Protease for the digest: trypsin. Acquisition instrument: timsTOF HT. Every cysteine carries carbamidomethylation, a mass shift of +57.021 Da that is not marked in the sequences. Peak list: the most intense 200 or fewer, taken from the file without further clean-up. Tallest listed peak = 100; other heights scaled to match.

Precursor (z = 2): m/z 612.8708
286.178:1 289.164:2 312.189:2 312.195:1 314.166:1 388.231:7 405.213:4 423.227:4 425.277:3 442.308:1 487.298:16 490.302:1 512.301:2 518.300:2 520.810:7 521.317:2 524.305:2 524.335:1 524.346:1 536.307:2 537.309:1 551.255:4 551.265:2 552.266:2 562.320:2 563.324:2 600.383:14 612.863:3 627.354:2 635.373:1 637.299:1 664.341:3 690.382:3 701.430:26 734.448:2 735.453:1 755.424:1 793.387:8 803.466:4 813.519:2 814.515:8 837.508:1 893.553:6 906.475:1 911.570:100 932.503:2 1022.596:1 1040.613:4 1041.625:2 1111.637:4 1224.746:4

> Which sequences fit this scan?
- LAEPLTLVVGGR, 0.99

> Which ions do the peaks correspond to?
289.164 y3; 388.231 y4; 487.298 y5; 600.383 y6; 701.430 y7; 814.515 y8; 911.570 y9; 1040.613 y10; 520.810 y10^2+; 1111.637 y11; 314.166 b3; 524.305 b5; 837.508 b8; 893.553 y9-H2O; 1022.596 y10-H2O; 512.301 y10-NH3^2+; 286.178 a3; 312.189 internal-PLT; 425.277 internal-PLTL; 524.346 internal-PLTLV; 521.317 y10^2+ M+1; 1041.625 y10 M+1